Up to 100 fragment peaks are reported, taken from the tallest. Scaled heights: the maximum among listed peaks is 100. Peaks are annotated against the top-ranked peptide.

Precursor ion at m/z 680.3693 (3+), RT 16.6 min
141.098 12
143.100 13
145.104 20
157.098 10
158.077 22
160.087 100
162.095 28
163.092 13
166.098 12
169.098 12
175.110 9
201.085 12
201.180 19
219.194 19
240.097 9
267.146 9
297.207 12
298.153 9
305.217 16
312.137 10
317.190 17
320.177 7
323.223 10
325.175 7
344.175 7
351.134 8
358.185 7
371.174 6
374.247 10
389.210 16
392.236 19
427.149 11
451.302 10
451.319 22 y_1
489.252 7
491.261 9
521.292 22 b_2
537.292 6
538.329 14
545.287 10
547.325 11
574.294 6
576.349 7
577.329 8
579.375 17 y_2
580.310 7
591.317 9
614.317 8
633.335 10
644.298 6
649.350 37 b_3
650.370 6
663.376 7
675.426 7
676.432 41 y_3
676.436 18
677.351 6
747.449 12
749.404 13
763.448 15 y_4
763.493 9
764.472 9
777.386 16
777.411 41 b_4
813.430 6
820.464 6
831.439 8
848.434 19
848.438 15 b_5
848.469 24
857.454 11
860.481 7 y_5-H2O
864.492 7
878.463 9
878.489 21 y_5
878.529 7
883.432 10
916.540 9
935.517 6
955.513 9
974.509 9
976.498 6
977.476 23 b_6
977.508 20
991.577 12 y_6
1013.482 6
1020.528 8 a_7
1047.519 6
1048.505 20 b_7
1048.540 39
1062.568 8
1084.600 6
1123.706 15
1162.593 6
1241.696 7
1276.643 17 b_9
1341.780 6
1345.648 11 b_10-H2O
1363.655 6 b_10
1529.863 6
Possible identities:
  (+304.21)-SEQQAEALDSPQK(+304.21) - firm
Modifications: an iTRAQ 8-plex tag on the N-terminus and an iTRAQ 8-plex tag on K13
Molecular formula: C72[13C]14H143N23[15N]2O31
Calculated mass: 2038.0792 Da
Precursor mass error: +3.4 ppm
Bond coverage: 11 of 12
Source protein: Leucine-rich repeat flightless-interacting protein 1 (Lrrfip1, Q3UZ39)
Location: 538-550
Protein's organism: Mus musculus
Neutral mass: 2038.086 Da
Order taken from the database: S1-E2

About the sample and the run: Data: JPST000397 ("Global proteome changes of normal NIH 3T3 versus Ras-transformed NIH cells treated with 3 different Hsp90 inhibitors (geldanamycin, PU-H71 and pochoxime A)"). Source organism: Mus musculus. Sample details: material: cultured fibroblast cells; time: 24 h treatment; medium: DMEM with 10% fetal bovine serum; mixed in run: normal NIH-3T3 and Ras-transformed NIH-3T3 cells treated with vehicle (DMSO), geldanamycin, PU-H71 or pochoxime A. Proteins were proteolysed with trypsin. Instrument | TripleTOF 5600.